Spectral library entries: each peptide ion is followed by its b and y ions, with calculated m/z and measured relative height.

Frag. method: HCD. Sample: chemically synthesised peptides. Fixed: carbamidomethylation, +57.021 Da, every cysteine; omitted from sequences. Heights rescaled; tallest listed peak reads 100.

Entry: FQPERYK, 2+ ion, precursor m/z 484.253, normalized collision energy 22
276.134|53 b2;
346.690|10 y5(2+);
410.719|2 y6(2+);
466.277|1 y3;
692.373|100 y5

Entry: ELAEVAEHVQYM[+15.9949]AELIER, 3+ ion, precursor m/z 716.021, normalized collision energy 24
175.119|7 y1;
243.134|37 b2;
304.162|8 y2;
314.171|11 b3;
417.246|12 y3;
439.226|7 y7(2+);
443.214|10 b4;
520.758|14 y8(2+);
530.330|17 y4;
542.282|5 b5;
553.777|3 b10(2+);
584.787|1 y9(2+);
613.319|1 b6;
634.321|4 y10(2+);
635.309|7 b11(2+);
659.372|18 y5;
702.851|15 y11(2+);
708.827|3 b12(2+);
730.409|29 y6;
744.345|2 b13(2+);
767.372|18 y12(2+);
802.891|100 y13(2+);
808.867|2 b14(2+);
852.425|81 y14(2+);
865.409|2 b15(2+);
877.445|13 y7;
879.421|4 b8;
916.946|47 y15(2+);
952.465|95 y16(2+);
978.489|3 b9;
1009.007|2 y17(2+);
1040.508|14 y8;
1106.548|4 b10;
1168.567|8 y9;
1267.635|3 y10

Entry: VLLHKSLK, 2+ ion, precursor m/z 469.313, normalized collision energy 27
147.113|25 y1;
213.160|57 b2;
260.197|4 y2;
306.695|13 y5(2+);
326.244|5 b3;
347.229|12 y3;
363.237|52 y6(2+);
419.779|54 y7(2+);
463.303|9 b4;
475.324|22 y4;
591.398|7 b5;
612.383|55 y5;
678.430|7 b6;
725.467|100 y6;
791.514|10 b7;
838.551|13 y7

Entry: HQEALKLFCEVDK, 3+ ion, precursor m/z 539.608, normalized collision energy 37
147.113|88 y1;
262.140|80 y2;
266.125|80 b2;
361.208|47 y3;
395.167|44 b3;
410.737|19 b7(2+);
466.204|100 b4;
484.272|10 b8(2+);
490.251|31 y4;
519.768|8 y8(2+);
579.289|94 b5;
628.808|8 b10(2+);
650.281|65 y5;
707.383|26 b6;
797.350|91 y6;
910.434|59 y7;
1038.529|18 y8

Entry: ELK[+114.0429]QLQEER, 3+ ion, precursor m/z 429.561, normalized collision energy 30
175.119|29 y1;
243.134|6 b2;
281.135|3 y4(2+);
304.162|47 y2;
337.677|3 y5(2+);
433.204|95 y3;
485.272|12 b3;
522.775|10 y7(2+);
561.263|100 y4;
613.330|2 b4;
674.347|41 y5;
802.405|10 y6

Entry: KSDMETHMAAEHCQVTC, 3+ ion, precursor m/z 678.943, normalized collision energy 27
179.048|95 y1;
216.134|2 b2;
280.096|100 y2;
331.161|3 b3;
379.165|6 y3;
415.179|17 b7(2+);
462.202|1 b4;
480.699|8 b8(2+);
507.223|1 y4;
516.218|11 b9(2+);
551.736|4 b10(2+);
591.244|4 b5;
616.258|3 b11(2+);
667.254|7 y5;
672.268|2 y11(2+);
684.787|9 b12(2+);
692.292|5 b6;
722.792|4 y12(2+);
764.802|19 b13(2+);
804.313|2 y6;
828.832|51 b14(2+);
829.351|42 b7;
852.833|2 y14(2+);
878.366|85 b15(2+);
910.347|3 y15(2+);
928.890|38 b16(2+);
933.355|2 y7;
953.863|13 y16(2+);
960.391|3 b8;
1004.392|4 y8;
1031.428|2 b9;
1075.430|8 y9;
1102.466|2 b10;
1206.470|4 y10;
1231.508|4 b11;
1368.567|2 b12;
1528.598|1 b13

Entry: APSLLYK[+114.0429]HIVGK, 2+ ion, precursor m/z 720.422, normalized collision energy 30
147.113|11 y1;
169.097|24 b2;
204.134|80 y2;
256.129|30 b3;
303.203|54 y3;
369.213|32 b4;
416.287|14 y4;
479.777|3 y7(2+);
482.297|26 b5;
512.782|8 b8(2+);
536.319|9 y8(2+);
553.346|38 y5;
569.324|17 b9(2+);
592.861|28 y9(2+);
618.859|20 b10(2+);
636.377|36 y10(2+);
645.361|9 b6;
647.369|5 b11(2+);
684.904|100 y11(2+);
795.484|41 y6;
887.499|12 b7;
958.547|98 y7;
1024.557|18 b8;
1071.631|69 y8;
1137.641|30 b9;
1184.715|16 y9;
1236.710|42 b10;
1271.747|41 y10;
1293.731|5 b11

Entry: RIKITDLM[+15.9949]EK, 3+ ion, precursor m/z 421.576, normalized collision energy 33
147.113|21 y1;
199.647|2 b3(2+);
256.189|21 b4(2+);
270.192|20 b2;
276.155|13 y2;
306.713|4 b5(2+);
364.227|11 b6(2+);
376.678|2 y6(2+);
398.287|100 b3;
420.769|5 b7(2+);
423.191|20 y3;
494.286|1 b8(2+);
511.371|12 b4;
536.275|22 y4;
612.419|3 b5;
651.302|25 y5;
727.446|13 b6;
752.349|29 y6;
840.530|3 b7;
865.434|2 y7

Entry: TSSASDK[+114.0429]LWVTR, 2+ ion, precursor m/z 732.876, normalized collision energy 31
175.119|21 y1;
189.087|25 b2;
276.119|10 b3;
276.167|52 y2;
347.156|7 b4;
375.235|59 y3;
434.188|3 b5;
458.772|5 y6(2+);
516.285|5 y7(2+);
549.215|5 b6;
559.801|20 y8(2+);
561.314|96 y4;
595.320|18 y9(2+);
638.836|37 y10(2+);
674.398|58 y5;
682.352|18 y11(2+);
791.353|7 b7;
904.437|11 b8;
916.536|40 y6;
1031.563|50 y7;
1090.516|6 b9;
1118.595|100 y8;
1189.632|40 y9;
1276.664|34 y10;
1363.696|3 y11

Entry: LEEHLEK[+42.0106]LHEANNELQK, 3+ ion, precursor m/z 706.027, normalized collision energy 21
147.113|23 y1;
243.134|72 b2;
275.171|19 y2;
509.235|28 b4;
541.765|23 y9(2+);
586.309|100 b9(2+);
650.830|65 b10(2+);
747.881|88 y12(2+);
804.423|77 y13(2+);
816.421|26 y7;
864.913|70 b14(2+);
872.952|70 y14(2+);
921.455|84 b15(2+);
937.474|86 y15(2+);
945.464|30 y8;
985.484|67 b16(2+);
1034.552|23 b8

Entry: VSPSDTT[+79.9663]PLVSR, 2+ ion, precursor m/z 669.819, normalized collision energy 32
175.119|13 y1;
187.108|14 b2;
262.151|15 y2;
361.219|7 y3;
427.213|18 y7(2+);
571.356|78 y5;
576.768|100 y10(2+);
620.284|18 y11(2+);
752.370|5 y6;
853.418|7 y7;
968.445|12 y8;
1055.477|25 y9;
1152.530|13 y10

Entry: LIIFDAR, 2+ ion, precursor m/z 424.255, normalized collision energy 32
175.119|10 y1;
227.175|23 b2;
246.156|100 y2;
361.183|10 y3;
508.251|29 y4;
621.336|92 y5;
734.420|10 y6

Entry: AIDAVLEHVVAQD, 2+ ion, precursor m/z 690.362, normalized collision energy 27
134.045|17 y1;
185.128|40 b2;
262.103|45 y2;
300.155|33 b3;
333.140|43 y3;
371.193|36 b4;
470.261|22 b5;
474.761|8 b9(2+);
712.388|8 b7;
797.379|9 y7;
849.446|24 b8;
910.463|26 y8;
948.515|55 b9;
1009.531|19 y9;
1047.583|100 b10;
1080.568|10 y10;
1118.620|52 b11;
1195.595|30 y11

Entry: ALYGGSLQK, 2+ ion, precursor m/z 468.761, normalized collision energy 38
147.113|14 y1;
185.128|32 b2;
275.171|43 y2;
376.701|1 y7(2+);
388.255|17 y3;
405.213|2 b4;
475.287|10 y4;
532.309|22 y5;
589.330|100 y6;
752.394|64 y7;
865.478|1 y8